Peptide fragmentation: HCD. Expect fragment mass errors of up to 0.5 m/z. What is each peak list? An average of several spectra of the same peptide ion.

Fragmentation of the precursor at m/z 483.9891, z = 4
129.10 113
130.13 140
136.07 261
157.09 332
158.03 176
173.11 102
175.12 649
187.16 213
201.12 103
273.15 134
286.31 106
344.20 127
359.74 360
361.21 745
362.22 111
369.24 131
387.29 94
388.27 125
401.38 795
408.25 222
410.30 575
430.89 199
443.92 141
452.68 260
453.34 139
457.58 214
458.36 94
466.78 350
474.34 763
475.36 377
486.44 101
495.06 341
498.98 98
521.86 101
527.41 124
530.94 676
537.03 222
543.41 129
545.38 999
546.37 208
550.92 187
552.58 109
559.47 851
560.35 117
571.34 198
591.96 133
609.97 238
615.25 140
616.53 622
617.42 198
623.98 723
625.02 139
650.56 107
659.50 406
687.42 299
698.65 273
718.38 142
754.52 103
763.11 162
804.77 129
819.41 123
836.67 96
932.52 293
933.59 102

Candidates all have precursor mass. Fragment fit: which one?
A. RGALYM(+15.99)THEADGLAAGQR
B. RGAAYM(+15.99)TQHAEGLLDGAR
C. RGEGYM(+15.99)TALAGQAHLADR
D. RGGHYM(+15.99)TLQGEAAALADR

The answer is RGGHYM(+15.99)TLQGEAAALADR, option D.

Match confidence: high, 99%
Identified fragments: 175.12 = y1 | 361.21 = y3 | 474.34 = y4 | 545.38 = y5 | 616.53 = y6 | 687.42 = y7 | 408.25 = b4 | 571.34 = b5 | 286.31 = b5++ | 718.38 = b6 | 359.74 = b6++ | 819.41 = b7 | 410.30 = b7++ | 932.52 = b8 | 466.78 = b8++ | 530.94 = b9++ | 559.47 = b10++ | 623.98 = b11++ | 659.50 = b12++ | 157.09 = y1-H2O | 521.86 = b9-H2O++ | 129.10 = a1 | 273.15 = y2-NH3 or y5++ | 344.20 = y3-NH3 or y7++ | 136.07 = Y immonium | 362.22 = y3 13C | 546.37 = y5 13C | 617.42 = y6 13C | 933.59 = b8 13C